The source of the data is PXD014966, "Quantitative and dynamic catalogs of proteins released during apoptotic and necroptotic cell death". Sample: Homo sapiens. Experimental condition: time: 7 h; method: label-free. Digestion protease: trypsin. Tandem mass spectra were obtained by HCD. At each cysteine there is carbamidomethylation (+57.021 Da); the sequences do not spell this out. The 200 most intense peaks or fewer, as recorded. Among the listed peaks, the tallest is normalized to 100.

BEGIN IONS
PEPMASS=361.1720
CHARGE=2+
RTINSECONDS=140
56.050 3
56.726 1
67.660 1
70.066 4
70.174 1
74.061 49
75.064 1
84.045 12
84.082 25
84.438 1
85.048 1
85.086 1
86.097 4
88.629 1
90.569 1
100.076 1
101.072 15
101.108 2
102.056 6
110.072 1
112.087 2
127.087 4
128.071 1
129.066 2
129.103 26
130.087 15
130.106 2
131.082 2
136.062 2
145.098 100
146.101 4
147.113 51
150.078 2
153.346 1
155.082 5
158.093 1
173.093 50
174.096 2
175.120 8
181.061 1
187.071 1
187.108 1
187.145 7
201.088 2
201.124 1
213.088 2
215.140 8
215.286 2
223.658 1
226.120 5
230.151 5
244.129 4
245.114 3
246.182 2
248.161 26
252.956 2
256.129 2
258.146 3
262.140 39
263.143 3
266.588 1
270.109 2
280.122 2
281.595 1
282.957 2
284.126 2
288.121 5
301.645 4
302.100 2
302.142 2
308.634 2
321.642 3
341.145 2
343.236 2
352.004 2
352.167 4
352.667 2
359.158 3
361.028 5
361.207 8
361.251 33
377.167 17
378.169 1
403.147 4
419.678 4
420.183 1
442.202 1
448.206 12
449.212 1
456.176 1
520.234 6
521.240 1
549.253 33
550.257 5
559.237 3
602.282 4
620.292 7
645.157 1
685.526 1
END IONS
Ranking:
  TATADDK (prob. 0.99)
Molecular formula: C28H48N8O14 | Calculated monoisotopic mass: 720.3290 Da | Mass error: +0.6 ppm | Cleavages seen: 6 of 6 | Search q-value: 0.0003 | Precursor neutral mass: 720.329 Da
Peaks accounted for: 74.061: a1 | 75.064: a1 iso1 | 84.082: K-NH3 immonium | 85.086: K-NH3 immonium iso1 | 101.108: K immonium | 129.103: y1-H2O | 130.087: y1-NH3 | 130.106: y1-H2O iso1 | 145.098: a2 | 146.101: a2 iso1 | 147.113: y1 | 155.082: b2-H2O | 173.093: b2 | 174.096: b2 iso1 | 187.071: int AD | 244.129: y2-H2O | 245.114: y2-NH3 | 256.129: b3-H2O | 262.140: y2 | 263.143: y2 iso1 | 270.109: int TAD-H2O | 288.121: int TAD | 301.645: y6-H2O 2+ | 302.100: int ADD | 352.167: precursor-H2O 2+ | 352.667: precursor-H2O 2+ iso1 | 359.158: y3-H2O | 377.167: y3 | 378.169: y3 iso1 | 403.147: int TADD | 448.206: y4 | 449.212: y4 iso1 | 549.253: y5 | 550.257: y5 iso1 | 602.282: y6-H2O | 620.292: y6